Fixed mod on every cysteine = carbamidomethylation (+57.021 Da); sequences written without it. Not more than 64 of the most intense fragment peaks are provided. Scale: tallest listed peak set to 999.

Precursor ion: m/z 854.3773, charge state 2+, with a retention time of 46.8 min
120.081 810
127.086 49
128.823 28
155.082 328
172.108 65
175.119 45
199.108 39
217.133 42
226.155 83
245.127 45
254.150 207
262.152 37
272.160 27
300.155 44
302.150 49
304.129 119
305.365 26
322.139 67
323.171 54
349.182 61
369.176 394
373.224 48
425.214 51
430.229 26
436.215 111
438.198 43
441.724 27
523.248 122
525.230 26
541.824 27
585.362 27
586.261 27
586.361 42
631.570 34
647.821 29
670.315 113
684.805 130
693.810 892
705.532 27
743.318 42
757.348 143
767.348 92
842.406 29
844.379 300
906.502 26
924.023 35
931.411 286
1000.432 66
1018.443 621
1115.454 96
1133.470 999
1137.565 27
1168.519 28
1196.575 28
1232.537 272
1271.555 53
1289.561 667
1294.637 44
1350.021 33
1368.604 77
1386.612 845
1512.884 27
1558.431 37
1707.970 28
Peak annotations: imm F at 120.081; internal PG-28 at 127.086; internal PG at 155.082; y1 at 175.119; y2-17 at 245.127; internal PGV at 254.150; y2 at 262.152; internal FPG at 302.150; b3-18 at 304.129; b3 at 322.139; y3 at 349.182; internal PGVD at 369.176; y4 at 436.215; y5 at 523.248; y6 at 670.315; y14-18^2 at 684.805; y14^2 at 693.810; y7 at 757.348; y15^2 at 767.348; y8 at 844.379; y9 at 931.411; y10-18 at 1000.432; y10 at 1018.443; y11-18 at 1115.454; y11 at 1133.470; y12 at 1232.537; y13-18 at 1271.555; y13 at 1289.561; y14-18 at 1368.604; y14 at 1386.612
Proposed peptide: SSFPGVDSSSSFSSSSR
Match confidence: almost certain
Other candidates: none close
Molecular formula: C70H106N20O30; Calculated mass: 1706.7384 Da; Intensity explained: 87%; Protein match: Olfactomedin-4 (OLFM4, Q6UX06); Protein positions: 35-51; Organism: Homo sapiens; Residues whose order the peaks leave open: none

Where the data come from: Organism of origin: Homo sapiens. Precursor fragmentation: HCD.